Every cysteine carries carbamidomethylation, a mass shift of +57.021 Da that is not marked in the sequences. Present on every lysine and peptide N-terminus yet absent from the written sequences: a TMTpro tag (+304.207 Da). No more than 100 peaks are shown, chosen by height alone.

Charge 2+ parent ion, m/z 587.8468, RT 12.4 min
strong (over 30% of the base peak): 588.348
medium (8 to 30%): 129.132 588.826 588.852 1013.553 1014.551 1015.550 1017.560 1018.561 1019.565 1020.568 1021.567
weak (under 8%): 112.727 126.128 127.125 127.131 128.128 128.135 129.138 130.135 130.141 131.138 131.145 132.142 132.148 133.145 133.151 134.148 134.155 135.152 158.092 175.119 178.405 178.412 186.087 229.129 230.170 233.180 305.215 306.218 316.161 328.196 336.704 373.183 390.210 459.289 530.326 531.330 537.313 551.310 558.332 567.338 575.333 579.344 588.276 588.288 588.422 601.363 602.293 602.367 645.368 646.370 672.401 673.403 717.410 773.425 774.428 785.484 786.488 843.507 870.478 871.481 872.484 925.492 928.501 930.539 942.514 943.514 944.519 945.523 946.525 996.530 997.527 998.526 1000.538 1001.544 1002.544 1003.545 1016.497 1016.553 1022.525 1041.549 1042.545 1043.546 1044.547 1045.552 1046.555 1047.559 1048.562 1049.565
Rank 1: PGAAAIGSAR
How sure: 90%
PTMs: only the fixed ones
Calculated mass: 1173.6791 Da
Error: -0.0 ppm
Share of listed intensity explained: 32%
Backbone bonds with an ion: 7 of 9
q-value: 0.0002
Source protein: Ataxin-2-like protein (ATXN2L, Q8WWM7)
Protein's organism: Homo sapiens
Peak labels: 126.13 [reporter ion]; 127.13 [reporter ion]; 127.13 [reporter ion]; 128.13 [reporter ion]; 128.14 [reporter ion]; 129.13 [reporter ion]; 129.14 [reporter ion]; 130.14 [reporter ion]; 130.14 [reporter ion]; 131.14 [reporter ion]; 131.15 [reporter ion]; 132.14 [reporter ion]; 132.15 [reporter ion]; 133.15 [reporter ion]; 133.15 [reporter ion]; 134.15 [reporter ion]; 134.16 [reporter ion]; 135.15 [reporter ion]; 158.09 [y1-NH3]; 175.12 [y1]; 229.13 [y2-NH3]; 305.22 [cleaved tag]; 306.22 [cleaved tag M+1]; 316.16 [y3-NH3]; 373.18 [y4-NH3]; 390.21 [y4]; 459.29 [b2]; 530.33 [b3]; 601.36 [b4]; 602.37 [b4 M+1]; 645.37 [y7]; 672.40 [b5]; 773.43 [y9]; 785.48 [b6]

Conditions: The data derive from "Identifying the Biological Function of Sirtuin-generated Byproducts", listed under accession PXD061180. The sample originates from Homo sapiens. Conditions of this sample: strain: HCT116; material: cell lysate; extract: soluble fraction after 48-58 °C heat gradient; multiplexed treatments: water control, O-acetyl-ADP-ribose, ADP-ribose, nicotinamide, NAD, AMP (1 mM each). Proteolysis: trypsin. The instrument in this experiment was Orbitrap Fusion Lumos; ions were fragmented by HCD.